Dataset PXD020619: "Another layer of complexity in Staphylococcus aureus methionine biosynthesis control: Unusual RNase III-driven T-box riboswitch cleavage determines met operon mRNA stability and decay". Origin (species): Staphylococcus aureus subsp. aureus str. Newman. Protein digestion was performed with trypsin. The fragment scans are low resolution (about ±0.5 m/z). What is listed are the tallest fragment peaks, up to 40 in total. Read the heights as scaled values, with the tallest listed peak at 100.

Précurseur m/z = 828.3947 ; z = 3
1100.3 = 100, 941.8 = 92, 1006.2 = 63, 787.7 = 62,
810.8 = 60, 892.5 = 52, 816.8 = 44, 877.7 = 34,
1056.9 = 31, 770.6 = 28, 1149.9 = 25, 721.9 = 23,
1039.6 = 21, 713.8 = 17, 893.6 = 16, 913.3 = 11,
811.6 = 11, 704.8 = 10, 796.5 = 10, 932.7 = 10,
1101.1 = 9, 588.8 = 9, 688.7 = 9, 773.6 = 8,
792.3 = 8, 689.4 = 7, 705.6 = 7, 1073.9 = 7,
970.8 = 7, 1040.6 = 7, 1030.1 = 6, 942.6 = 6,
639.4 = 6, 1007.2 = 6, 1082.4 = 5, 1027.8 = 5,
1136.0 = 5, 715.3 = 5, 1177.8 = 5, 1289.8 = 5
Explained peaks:
y7	892.5
y8	1039.6
y9^2+	588.8
y10^2+	639.4
y11^2+	688.7
y12^2+	770.6
y14^2+	877.7
y15^2+	913.3
y16^2+	941.8
y17^2+	1006.2
y18^2+	1056.9
y18^3+	704.8
y19^2+	1100.3
y20^2+	1149.9
b15^2+	796.5
y16-H2O^2+	932.7
b13-H2O	1289.8
b14-H2O^2+	713.8
y7 iso1	893.6
y8 iso1	1040.6
Best candidate: QGVSTEGATIYVTHFPC(cam)LNC(cam)TK
How sure: 99%
Competing matches: nothing close
Formula: C107H167N29O35S2
Share of listed intensity explained: 65%
Backbone bonds with an ion: 13 of 21
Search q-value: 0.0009
Protein: ComE operon protein 2 (comEB, A0A0H3K8F5)
Neutral mass: 2482.162 Da
Residues whose order the peaks leave open: Q1-G2, T9-I10, P16-K22